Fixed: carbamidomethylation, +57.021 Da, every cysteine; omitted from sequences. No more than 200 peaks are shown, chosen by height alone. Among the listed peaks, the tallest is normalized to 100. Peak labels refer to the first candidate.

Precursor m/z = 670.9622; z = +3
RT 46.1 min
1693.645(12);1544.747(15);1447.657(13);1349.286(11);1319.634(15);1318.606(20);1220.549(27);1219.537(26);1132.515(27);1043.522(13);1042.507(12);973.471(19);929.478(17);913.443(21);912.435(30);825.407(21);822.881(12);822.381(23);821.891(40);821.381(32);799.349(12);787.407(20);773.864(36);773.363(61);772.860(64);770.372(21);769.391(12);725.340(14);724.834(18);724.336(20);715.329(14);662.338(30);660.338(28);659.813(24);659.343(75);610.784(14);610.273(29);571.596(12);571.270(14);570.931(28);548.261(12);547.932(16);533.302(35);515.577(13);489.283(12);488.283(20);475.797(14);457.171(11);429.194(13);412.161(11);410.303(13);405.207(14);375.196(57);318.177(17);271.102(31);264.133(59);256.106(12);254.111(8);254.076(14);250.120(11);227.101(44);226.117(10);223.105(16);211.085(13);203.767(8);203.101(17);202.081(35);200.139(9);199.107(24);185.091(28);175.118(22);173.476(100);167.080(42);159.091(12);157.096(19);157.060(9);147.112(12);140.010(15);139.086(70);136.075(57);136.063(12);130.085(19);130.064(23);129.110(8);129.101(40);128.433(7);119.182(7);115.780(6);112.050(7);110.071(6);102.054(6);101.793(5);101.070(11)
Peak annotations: 175.118 is y1; 405.207 is y3; 533.302 is y4; 662.338 is y5; 825.407 is y6; 912.435 is y7; 1132.515 is y9; 1219.537 is y10; 610.273 is y10(2+); 1318.606 is y11; 659.813 is y11(2+); 1447.657 is y12; 724.336 is y12(2+); 772.860 is y13(2+); 821.381 is y14(2+); 203.101 is b2; 715.329 is y12-18(2+); 185.091 is b2-18; 102.054 is Imm-E; 136.075 is Imm-Y; 724.834 is y12(2+) isotope; 725.340 is y12(2+) 2nd isotope; 773.363 is y13(2+) isotope; 773.864 is y13(2+) 2nd isotope; 913.443 is y7 isotope; 1220.549 is y10 isotope
Peptide: TTS[Phospho]PPEVSGYSYEKTER
Probability: 85%
Competing matches: TT[Phospho]SPPEVSGYSYEKTER [10%]
Modified residues: phosphorylation on S3; Formula: C83H128N21O35P; Calculated monoisotopic mass: 2009.8619 Da; Error: +1.4 ppm; Share of listed intensity explained: 34%; Protein's organism: Homo sapiens; Order not shown by the fragments: G9-Y10, T15-E16

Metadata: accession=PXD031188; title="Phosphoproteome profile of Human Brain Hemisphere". The sample was taken from Homo sapiens. Experimental condition: material: brain, frontal cortex; hemisphere: left; extract: TiO2 phosphopeptide enrichment. The digestion used trypsin. Instrument: Orbitrap Fusion; fragmentation: HCD.